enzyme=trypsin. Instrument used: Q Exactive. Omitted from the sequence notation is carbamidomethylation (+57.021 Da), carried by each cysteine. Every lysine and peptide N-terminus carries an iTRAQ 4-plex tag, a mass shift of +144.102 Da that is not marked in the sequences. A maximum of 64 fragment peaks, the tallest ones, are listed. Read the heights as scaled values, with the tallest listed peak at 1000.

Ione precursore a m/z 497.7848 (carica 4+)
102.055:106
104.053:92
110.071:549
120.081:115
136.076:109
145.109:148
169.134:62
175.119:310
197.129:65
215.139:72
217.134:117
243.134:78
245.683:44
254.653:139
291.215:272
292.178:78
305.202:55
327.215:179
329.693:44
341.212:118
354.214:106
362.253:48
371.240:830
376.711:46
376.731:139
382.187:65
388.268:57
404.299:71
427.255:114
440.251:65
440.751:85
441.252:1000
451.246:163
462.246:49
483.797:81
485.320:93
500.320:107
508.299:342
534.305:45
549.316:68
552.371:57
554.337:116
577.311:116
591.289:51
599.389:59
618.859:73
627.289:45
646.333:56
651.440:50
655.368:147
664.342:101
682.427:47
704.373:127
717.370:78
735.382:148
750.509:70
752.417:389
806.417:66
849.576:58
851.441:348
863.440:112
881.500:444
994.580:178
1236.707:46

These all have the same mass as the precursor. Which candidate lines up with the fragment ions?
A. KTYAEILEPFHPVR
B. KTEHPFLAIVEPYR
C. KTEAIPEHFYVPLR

A; KTYAEILEPFHPVR. How many b and y ions match? 15 for A, 3 for B and 1 for C.

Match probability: 99%
Ion assignments: 175.119 -> y1; 371.240 -> y3; 508.299 -> y4; 254.653 -> y4++; 655.368 -> y5; 752.417 -> y6; 376.711 -> y6++; 341.212 -> b3++; 376.731 -> b4++; 881.500 -> b5; 441.252 -> b5++; 994.580 -> b6; 554.337 -> b7++; 1236.707 -> b8; 618.859 -> b8++; 354.214 -> y3-NH3; 169.134 -> internal PV-CO; 197.129 -> internal PV; 215.139 -> internal EI-CO; 243.134 -> internal EI; 382.187 -> internal PFH; 427.255 -> internal AEIL; 102.055 -> imm E; 110.071 -> imm H; 120.081 -> imm F; 136.076 -> imm Y; 145.109 -> whole tag